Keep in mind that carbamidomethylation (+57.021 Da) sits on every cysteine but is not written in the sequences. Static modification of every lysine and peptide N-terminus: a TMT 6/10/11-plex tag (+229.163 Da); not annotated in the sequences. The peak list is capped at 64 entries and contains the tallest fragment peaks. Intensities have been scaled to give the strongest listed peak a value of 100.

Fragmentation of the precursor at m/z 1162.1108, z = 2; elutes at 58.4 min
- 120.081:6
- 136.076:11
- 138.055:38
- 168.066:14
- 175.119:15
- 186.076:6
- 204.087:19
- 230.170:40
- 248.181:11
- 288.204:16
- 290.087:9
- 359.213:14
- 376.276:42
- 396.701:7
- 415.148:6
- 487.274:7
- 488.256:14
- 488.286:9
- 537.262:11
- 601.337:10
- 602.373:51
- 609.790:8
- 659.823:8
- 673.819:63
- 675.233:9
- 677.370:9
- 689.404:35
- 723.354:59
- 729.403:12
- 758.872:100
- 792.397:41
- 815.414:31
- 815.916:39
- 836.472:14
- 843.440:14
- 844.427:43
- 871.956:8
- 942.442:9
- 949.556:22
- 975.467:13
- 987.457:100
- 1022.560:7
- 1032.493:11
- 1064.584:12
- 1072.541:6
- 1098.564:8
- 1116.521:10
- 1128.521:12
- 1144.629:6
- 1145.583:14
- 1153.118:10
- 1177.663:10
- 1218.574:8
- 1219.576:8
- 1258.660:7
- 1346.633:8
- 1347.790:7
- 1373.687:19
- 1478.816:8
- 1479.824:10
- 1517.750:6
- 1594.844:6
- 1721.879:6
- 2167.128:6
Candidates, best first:
1. EQ[+0.9840]LQDMGLIDLFSPEK at M+1 (90%)
Modifications: deamidation on Q2; Elemental formula: C98[13C]8H170N20[15N]2O33S; Calculated monoisotopic mass: 2321.2230 Da; Share of listed intensity explained: 35%; Bond coverage: 14 of 15; Protein's organism: Mus musculus; Neutral mass: 2322.207 Da (M+1 peak)
Ion assignments: 120.081 (imm. F), 230.170 (tag ion), 359.213 (b1), 376.276 (y1), 488.256 (b2), 601.337 (b3), 602.373 (y3), 689.404 (y4), 729.403 (b4), 836.472 (y5), 844.427 (b5), 949.556 (y6), 975.467 (b6), 1032.493 (b7), 1064.584 (y7), 1145.583 (b8), 1153.118 (parent-NH3++), 1177.663 (y8), 1258.660 (b9), 1373.687 (b10), 1478.816 (y11), 1479.824 (y11 isotope)

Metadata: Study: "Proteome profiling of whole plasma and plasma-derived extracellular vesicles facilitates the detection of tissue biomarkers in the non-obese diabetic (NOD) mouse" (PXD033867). The analysed material came from Mus musculus. Plasma from pre-diabetic NOD mice (a type 1 diabetes model) was profiled as whole depleted plasma and as plasma-derived extracellular vesicle fractions. The aim was to test whether parallel analysis increases proteome depth and helps find tissue-enriched proteins. The sample: strain: NOD; fraction: HiRIEF fraction 02. The protease used was trypsin. For these measurements the instrument was Q Exactive HF and fragmentation was done by HCD.